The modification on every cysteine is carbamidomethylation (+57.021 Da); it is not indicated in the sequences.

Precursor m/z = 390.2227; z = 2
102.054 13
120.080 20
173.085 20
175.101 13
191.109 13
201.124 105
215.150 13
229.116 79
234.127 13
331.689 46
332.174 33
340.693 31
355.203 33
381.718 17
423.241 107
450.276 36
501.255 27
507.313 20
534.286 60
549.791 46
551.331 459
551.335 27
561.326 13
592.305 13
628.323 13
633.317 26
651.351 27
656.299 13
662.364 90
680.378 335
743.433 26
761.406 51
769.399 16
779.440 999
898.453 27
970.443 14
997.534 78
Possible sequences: {"VEPVAHK": 0.55}
Precursor neutral mass: 778.431 Da
Annotation:
  355.203 y3
  551.331 y5
  680.378 y6
  340.693 y6^2+
  229.116 b2
  662.364 y6-H2O
  331.689 y6-H2O^2+
  332.174 y6-NH3^2+
  201.124 a2
  381.718 p-NH3^2+
  779.440 p
  102.054 imm. E

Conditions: Protease: trypsin.